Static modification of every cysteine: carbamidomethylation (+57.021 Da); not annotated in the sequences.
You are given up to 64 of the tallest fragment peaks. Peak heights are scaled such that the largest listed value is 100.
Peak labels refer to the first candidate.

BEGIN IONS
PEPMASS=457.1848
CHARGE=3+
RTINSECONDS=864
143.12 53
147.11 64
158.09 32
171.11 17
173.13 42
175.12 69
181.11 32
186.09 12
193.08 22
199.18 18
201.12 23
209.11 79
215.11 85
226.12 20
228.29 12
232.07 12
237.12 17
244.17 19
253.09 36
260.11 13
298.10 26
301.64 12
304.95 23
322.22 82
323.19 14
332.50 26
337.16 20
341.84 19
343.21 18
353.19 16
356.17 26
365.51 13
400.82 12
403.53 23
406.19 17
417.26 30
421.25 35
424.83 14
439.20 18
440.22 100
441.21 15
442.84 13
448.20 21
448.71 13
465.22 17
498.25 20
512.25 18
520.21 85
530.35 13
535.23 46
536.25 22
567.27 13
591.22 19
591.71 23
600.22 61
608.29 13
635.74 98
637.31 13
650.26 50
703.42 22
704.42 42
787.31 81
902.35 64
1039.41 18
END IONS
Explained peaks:
a2: 143.12
y1-NH3: 158.09
b2: 171.11
y1: 175.12
y3: 406.19
y8^2: 520.21
y4: 535.23
y9-H2O^2: 591.22
y9-NH3^2: 591.71
y9^2: 600.22
y10^2: 635.74
y5: 650.26
y6: 787.31
y7: 902.35
y8: 1039.41
Leading candidate: VACHDHDECAR
Reliability: 99%
Competing matches: nothing close
Modified residues: only the fixed ones; Chemical formula: C52H80N20O20S2; Monoisotopic mass: 1368.5299 Da; Precursor error: +1.9 ppm; Bonds covered: 9 of 10; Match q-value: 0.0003; Neutral mass: 1368.533 Da

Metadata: The sample was sourced from Bombyx mori. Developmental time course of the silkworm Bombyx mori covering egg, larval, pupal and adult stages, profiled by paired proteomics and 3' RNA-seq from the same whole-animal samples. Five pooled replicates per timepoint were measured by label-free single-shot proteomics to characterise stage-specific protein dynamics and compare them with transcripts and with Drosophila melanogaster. Experimental condition: material: whole animal; time: pupa, day 3 post-pupation; stage: pupa. Protein cleavage by trypsin. Instrument: Orbitrap Exploris 480 (fragmentation by HCD).